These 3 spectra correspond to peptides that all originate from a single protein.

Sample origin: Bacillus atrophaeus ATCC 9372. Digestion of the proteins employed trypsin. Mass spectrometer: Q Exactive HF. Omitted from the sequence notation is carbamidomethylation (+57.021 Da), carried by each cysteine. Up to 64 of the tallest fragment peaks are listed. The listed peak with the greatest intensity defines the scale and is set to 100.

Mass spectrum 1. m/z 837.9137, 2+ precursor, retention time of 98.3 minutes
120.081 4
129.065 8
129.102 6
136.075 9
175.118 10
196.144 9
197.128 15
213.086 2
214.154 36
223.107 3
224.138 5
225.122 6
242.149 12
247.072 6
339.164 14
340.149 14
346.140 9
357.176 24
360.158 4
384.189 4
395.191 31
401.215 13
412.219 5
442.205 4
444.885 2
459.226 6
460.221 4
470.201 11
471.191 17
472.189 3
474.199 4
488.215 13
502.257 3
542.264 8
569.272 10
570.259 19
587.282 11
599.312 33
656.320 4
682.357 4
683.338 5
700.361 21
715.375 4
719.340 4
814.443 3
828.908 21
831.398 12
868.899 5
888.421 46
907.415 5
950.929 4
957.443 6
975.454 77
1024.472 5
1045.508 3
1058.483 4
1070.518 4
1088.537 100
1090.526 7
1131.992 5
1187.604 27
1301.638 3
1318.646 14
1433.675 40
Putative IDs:
1) QIDMVLSGMTPTPER [0.99]
Assigned peaks: y1 at 175.12, a2 at 214.15, b2-H2O at 224.14, b2-NH3 at 225.12, b2 at 242.15, int. DM at 247.07, b3-H2O at 339.16, b3-NH3 at 340.15, int. DMV at 346.14, b3 at 357.18, int. IDM at 360.16, y3-NH3 at 384.19, y3 at 401.22, int. IDMV at 459.23, a4 at 460.22, b4-H2O at 470.20, b4-NH3 at 471.19, b4 at 488.22, y4 at 502.26, b5-H2O at 569.27, b5-NH3 at 570.26, b5 at 587.28, y5 at 599.31, b6-H2O at 682.36, b6-NH3 at 683.34, b6 at 700.36, p-H2O++ at 828.91, y7 at 831.40, y8 at 888.42, b9-H2O at 957.44, b9 at 975.45, y10-H2O at 1070.52, y10 at 1088.54, y11 at 1187.60, y12 at 1318.65, y13 at 1433.68

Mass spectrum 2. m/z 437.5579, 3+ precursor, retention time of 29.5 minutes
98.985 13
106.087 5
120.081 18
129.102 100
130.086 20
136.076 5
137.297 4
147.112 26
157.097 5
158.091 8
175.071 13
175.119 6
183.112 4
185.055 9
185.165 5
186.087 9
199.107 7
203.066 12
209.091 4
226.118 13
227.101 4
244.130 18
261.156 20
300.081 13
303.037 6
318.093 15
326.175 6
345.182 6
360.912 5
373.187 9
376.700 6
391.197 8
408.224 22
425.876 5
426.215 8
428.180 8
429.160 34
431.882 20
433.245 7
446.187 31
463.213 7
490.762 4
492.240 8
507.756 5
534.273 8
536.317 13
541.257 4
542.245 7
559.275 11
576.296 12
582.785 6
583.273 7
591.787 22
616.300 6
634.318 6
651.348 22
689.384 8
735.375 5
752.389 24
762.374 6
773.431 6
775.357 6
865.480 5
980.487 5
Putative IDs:
1) KDSDLTDKFNK [0.99]
Assigned peaks: imm(F) at 120.08, y1-H2O at 129.10, y1-NH3 at 130.09, y1 at 147.11, int. DS-CO at 175.07, int. DS-H2O at 185.06, int. DS at 203.07, b2-H2O at 226.12, b2-NH3 at 227.10, b2 at 244.13, y2 at 261.16, int. DSD-H2O at 300.08, int. DSD at 318.09, y5++ at 326.18, y6++ at 376.70, y3-NH3 at 391.20, y3 at 408.22, b4-H2O at 428.18, b4-NH3 at 429.16, p-NH3+++ at 431.88, y7++ at 433.25, b4 at 446.19, y8++ at 490.76, y9++ at 534.27, y4 at 536.32, b5-H2O at 541.26, b5-NH3 at 542.25, b5 at 559.28, b10++ at 582.79, y10-NH3++ at 583.27, y10++ at 591.79, y5-NH3 at 634.32, y5 at 651.35, y6-NH3 at 735.38, y6 at 752.39, b7 at 775.36, y7 at 865.48, y8 at 980.49

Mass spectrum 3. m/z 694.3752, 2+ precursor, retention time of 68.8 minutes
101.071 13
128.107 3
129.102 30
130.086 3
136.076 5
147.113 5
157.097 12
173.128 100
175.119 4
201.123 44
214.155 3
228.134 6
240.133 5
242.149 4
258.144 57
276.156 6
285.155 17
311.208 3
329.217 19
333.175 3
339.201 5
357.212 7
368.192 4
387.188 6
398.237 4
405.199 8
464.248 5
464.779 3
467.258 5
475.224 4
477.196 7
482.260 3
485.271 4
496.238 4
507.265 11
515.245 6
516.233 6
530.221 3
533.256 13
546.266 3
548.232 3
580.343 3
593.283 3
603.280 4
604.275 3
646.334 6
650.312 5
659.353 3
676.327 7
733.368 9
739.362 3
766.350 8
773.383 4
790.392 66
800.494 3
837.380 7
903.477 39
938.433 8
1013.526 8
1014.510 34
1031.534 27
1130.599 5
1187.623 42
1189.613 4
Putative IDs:
1) TVGVQLGSIQEEK [0.99]
Assigned peaks: imm(Q) at 101.07, y1-H2O at 129.10, y1-NH3 at 130.09, y1 at 147.11, int. VG at 157.10, a2 at 173.13, b2 at 201.12, int. QL-CO at 214.16, int. VQ at 228.13, b3-H2O at 240.13, int. QL at 242.15, b3 at 258.14, y2 at 276.16, int. GVQ at 285.16, a4 at 329.22, b4-H2O at 339.20, b4 at 357.21, y3-H2O at 387.19, int. GVQL at 398.24, y3 at 405.20, b5-H2O at 467.26, b5 at 485.27, y9-H2O++ at 507.27, y4-H2O at 515.25, y4-NH3 at 516.23, y4 at 533.26, b6-H2O at 580.34, y5 at 646.33, y6 at 733.37, y7 at 790.39, y8 at 903.48, y9-H2O at 1013.53, y9-NH3 at 1014.51, y9 at 1031.53, y10 at 1130.60, y11 at 1187.62
Likely co-fragmented peptide: KGCSIINTASITAYQGNER, charge 3, m/z 695.01; its peaks: y1 at 175.12, y4 at 475.22, b5 at 546.27, y5 at 603.28, b6 at 659.35, y6 at 766.35, y7 at 837.38, y8 at 938.43

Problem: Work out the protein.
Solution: High affinity arginine ABC transporter binding lipoprotein (BATR1942_10300, A0ABM5LZ24).

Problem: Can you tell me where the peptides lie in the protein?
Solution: QIDMVLSGMTPTPER (90-104), TVGVQLGSIQEEK (139-151), KDSDLTDKFNK (222-232).

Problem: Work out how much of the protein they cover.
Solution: Residues covered: 39; residues in the protein: 255; coverage: 15%.